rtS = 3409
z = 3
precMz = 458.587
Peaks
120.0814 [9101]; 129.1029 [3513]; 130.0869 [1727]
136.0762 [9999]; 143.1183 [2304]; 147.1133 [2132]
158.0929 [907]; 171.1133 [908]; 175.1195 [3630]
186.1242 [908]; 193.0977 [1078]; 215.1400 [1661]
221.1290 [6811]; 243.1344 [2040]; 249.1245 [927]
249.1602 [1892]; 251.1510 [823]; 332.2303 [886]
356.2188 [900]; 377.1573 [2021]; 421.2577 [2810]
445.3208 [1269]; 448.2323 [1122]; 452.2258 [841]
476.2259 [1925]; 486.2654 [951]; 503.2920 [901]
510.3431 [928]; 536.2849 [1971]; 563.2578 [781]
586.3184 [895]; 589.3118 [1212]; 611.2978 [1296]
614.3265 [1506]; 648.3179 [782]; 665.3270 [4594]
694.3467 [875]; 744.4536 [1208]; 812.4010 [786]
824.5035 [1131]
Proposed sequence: SGYIESVQHILK (fairly confident)
Calculated mass: 1372.7351 Da
Explained intensity: 27%
Bonds covered: 3 of 11
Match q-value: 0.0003
From protein: Mitochondrial genome maintenance exonuclease 1 (MGME1, Q9BQP7)
Position in protein: 203-214
Organism: Homo sapiens
Residues the ladder does not order: S1-E5, S6-Q8, H9-L11
Identified fragments:
129.1029 → y1-H2O
130.0869 → y1-NH3
136.0762 → Y immonium
147.1133 → y1
452.2258 → int(SVQH)
510.3431 → y4
614.3265 → b11(2+)
824.5035 → y7

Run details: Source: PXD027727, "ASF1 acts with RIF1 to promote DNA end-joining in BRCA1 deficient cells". Organism of origin: Homo sapiens. The digesting enzyme was trypsin. Instrument = Q Exactive HF; fragmentation = HCD.